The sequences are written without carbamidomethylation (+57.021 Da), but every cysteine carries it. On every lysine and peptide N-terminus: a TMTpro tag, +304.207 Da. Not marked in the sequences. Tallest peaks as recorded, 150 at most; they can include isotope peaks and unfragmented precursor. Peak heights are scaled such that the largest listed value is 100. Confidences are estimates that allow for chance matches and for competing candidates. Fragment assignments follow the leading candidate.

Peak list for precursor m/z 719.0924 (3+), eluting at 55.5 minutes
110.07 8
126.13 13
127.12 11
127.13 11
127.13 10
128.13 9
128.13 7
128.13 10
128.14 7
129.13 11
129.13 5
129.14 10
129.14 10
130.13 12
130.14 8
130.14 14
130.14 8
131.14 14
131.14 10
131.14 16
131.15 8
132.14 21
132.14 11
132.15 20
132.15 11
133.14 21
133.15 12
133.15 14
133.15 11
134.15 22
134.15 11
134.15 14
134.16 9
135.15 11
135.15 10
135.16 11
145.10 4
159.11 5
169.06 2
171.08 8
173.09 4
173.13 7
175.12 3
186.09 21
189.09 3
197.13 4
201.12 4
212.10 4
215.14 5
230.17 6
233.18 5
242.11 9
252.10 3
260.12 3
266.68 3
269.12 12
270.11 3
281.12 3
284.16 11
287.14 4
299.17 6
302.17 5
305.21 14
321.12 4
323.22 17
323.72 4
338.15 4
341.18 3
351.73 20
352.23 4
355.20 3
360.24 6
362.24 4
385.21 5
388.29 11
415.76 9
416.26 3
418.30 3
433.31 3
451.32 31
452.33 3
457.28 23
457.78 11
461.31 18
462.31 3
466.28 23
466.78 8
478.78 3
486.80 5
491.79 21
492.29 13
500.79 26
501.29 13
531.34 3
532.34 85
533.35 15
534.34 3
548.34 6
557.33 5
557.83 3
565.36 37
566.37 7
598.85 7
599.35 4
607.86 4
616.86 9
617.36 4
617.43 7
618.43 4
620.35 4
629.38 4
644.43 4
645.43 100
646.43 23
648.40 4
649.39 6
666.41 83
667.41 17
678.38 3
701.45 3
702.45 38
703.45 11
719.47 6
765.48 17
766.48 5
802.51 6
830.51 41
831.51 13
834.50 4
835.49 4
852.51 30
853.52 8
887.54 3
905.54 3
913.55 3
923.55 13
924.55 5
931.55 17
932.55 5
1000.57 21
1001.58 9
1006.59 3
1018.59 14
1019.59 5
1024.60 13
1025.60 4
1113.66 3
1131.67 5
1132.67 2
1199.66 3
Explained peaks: 126.13 = tag reporter, 127.12 = tag reporter, 127.13 = tag reporter, 127.13 = tag reporter, 128.13 = tag reporter, 128.13 = tag reporter, 128.13 = tag reporter, 128.14 = tag reporter, 129.13 = tag reporter, 129.13 = tag reporter, 129.14 = tag reporter, 129.14 = tag reporter, 130.13 = tag reporter, 130.14 = tag reporter, 130.14 = tag reporter, 130.14 = tag reporter, 131.14 = tag reporter, 131.14 = tag reporter, 131.14 = tag reporter, 131.15 = tag reporter, 132.14 = tag reporter, 132.14 = tag reporter, 132.15 = tag reporter, 132.15 = tag reporter, 133.14 = tag reporter, 133.15 = tag reporter, 133.15 = tag reporter, 133.15 = tag reporter, 134.15 = tag reporter, 134.15 = tag reporter, 134.15 = tag reporter, 134.16 = tag reporter, 135.15 = tag reporter, 135.15 = tag reporter, 135.16 = tag reporter, 145.10 = internal TA-CO, 171.08 = internal TS-H2O, 173.09 = internal TA, 173.13 = internal SL-CO, 186.09 = internal GQ, 189.09 = internal TS, 197.13 = internal LT-H2O, 201.12 = internal SL, 215.14 = internal LT, 242.11 = internal TAS-H2O, 260.12 = internal TAS, 269.12 = internal GQT-H2O, 284.16 = internal TSL-H2O, 287.14 = internal GQT, 299.17 = internal IGQ, 302.17 = internal TSL, 305.21 = whole tag, 362.24 = b1, 433.31 = a2, 451.32 = y1, 452.33 = y1 13C, 461.31 = b2, 462.31 = b2 13C, 532.34 = b3, 533.35 = b3 13C, 548.34 = y2-NH3, 565.36 = y2, 566.37 = y2 13C, 617.43 = a4, 645.43 = b4, 646.43 = b4 13C, 648.40 = y3-H2O, 649.39 = y3-NH3, 666.41 = y3, 667.41 = y3 13C, 702.45 = b5, 703.45 = b5 13C, 765.48 = y4, 766.48 = y4 13C, 802.51 = a6, 830.51 = b6, 831.51 = b6 13C, 834.50 = y5-H2O, 835.49 = y5-NH3, 852.51 = y5, 853.52 = y5 13C, 905.54 = y6-H2O, 913.55 = b7-H2O, 923.55 = y6, 924.55 = y6 13C, 931.55 = b7, 932.55 = b7 13C, 1000.57 = b8-H2O, 1001.58 = b8-H2O 13C, 1006.59 = y7-H2O, 1018.59 = b8, 1019.59 = b8 13C, 1024.60 = y7, 1025.60 = y7 13C, 1113.66 = b9-H2O, 1131.67 = b9, 1132.67 = b9 13C
Sequence: GVAIGQTSLTASVTNK
Match probability: 99%
Molecular formula: C81[13C]14H165N21[15N]4O30
Monoisotopic mass: 2154.2505 Da
Mass error: +2.2 ppm
Share of listed intensity explained: 78%

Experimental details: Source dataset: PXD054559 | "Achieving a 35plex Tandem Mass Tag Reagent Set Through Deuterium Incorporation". Sample origin: Homo sapiens. Sample conditions: material: cells. Digested with trypsin. The data were collected using HCD fragmentation.